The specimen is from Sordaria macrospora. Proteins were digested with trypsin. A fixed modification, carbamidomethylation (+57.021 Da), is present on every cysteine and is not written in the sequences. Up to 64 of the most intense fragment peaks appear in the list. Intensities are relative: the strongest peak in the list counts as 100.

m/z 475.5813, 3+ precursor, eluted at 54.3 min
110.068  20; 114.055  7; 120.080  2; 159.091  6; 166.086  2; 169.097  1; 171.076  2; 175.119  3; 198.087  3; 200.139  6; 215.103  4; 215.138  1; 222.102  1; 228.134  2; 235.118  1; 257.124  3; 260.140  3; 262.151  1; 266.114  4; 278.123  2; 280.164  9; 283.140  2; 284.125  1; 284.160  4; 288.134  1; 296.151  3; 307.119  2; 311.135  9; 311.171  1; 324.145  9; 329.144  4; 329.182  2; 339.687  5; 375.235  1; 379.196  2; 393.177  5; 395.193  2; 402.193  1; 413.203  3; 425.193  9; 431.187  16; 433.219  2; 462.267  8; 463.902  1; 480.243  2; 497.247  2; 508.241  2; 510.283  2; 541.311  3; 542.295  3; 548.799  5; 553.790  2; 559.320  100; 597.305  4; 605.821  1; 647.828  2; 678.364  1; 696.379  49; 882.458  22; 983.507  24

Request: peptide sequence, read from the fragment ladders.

From precursor m/z 475.5813 and charge 3+, the neutral mass comes to 1423.722 Da.

y series | from C-terminus | start H2O + H+ (19.018):
y1 175.119: +156.101 = R
y2 262.151: +87.032 = S
y3 375.235: +113.084 = L/I
y4 462.267: +87.032 = S
y5 559.320: +97.053 = P
y6 696.379: +137.059 = H
y7 882.458: +186.079 = W
y8 983.507: +101.049 = T
Delta mass, final y ion to intact peptide (MH+): 441.22 = a gap, left open

b series, N-terminal end first, starting from the mass of a proton (1.007):
b1 114.055: +113.048 = A with the terminal +42.01
b2 215.103: +101.048 = T
b3 329.144: +114.041 = N

The complement of y 983.507 lies 113.09 from b 329.144: L/I

The matched peptide reads (+42.01)-ATNITWHPSLSR and has a calculated mass of 1423.721 Da. The steps do not tell L from I, so the letters chosen there are not shown by the ladders.

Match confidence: confident
Annotated peaks: y5 559.320, y6 696.379, y8 983.507, y7 882.458, int(TWH) 425.193, y5++ 280.164, int(WH) 324.145, b3-H2O 311.135, y4 462.267, b1 114.055, imm(W) 159.091, int(NI-CO) 200.139, y9++ 548.799, y6-H2O++ 339.687, y10-NH3++ 597.305, b3 329.144, b2 215.103, y5-H2O 541.311, y1 175.119, y5-NH3 542.295, int(TW-CO) 260.140, int(WH-CO) 296.151, y7-NH3++ 433.219, y11-NH3++ 647.828, int(NI) 228.134, int(TNI) 329.182, y10++ 605.821, int(HP) 235.118, int(TNI-H2O) 311.171, int(TW) 288.134, y2 262.151, y3 375.235, int(IT) 215.138, y6-H2O 678.364